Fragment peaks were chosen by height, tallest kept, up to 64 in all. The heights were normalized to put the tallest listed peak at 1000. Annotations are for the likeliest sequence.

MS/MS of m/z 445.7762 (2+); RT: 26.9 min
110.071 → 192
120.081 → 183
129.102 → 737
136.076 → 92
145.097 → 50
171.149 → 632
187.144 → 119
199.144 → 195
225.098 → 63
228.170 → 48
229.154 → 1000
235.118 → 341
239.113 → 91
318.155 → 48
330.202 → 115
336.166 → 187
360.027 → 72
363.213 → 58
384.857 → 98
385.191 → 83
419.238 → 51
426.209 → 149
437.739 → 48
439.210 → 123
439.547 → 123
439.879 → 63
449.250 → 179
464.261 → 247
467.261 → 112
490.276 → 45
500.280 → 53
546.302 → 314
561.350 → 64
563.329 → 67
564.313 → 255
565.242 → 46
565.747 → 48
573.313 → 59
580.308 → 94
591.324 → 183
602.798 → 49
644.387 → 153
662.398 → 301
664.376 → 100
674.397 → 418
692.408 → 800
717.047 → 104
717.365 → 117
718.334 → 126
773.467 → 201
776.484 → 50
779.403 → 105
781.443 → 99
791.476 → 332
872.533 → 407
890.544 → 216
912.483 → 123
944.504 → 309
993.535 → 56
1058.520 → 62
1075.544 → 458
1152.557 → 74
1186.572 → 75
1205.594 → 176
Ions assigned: 229.154 is y2 | 692.408 is y6 | 171.149 is a2 | 674.397 is y6-H2O | 235.118 is int. PH | 791.476 is y7 | 546.302 is y5-H2O | 662.398 is b6 | 564.313 is y5 | 464.261 is int. KPHT | 890.544 is precursor | 773.467 is y7-H2O | 199.144 is b2 | 110.071 is immonium H | 336.166 is int. PHT | 449.250 is y4-H2O | 644.387 is b6-H2O | 330.202 is y3 | 467.261 is y4 | 239.113 is int. HT | 561.350 is b5 | 363.213 is int. KPH | 228.170 is int. VK | 318.155 is int. PHT-H2O
Peptide candidates:
1) VVKPHTPL (prob. 0.99)
Modified residues: none
Calculated monoisotopic mass: 889.5385 Da
Precursor error: -0.8 ppm
Protein's organism: Homo sapiens
Order not shown by the fragments: P7-L8
Looks chimeric with: EEMARHLREY (3+), giving 580.308 is y4 | 717.365 is y5 | 944.504 is y7 | 1075.544 is y8 | 1152.557 is b9

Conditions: The sample analysed here came from Homo sapiens. Measurement was carried out with no protease digestion. MS instrument: Orbitrap Fusion Lumos.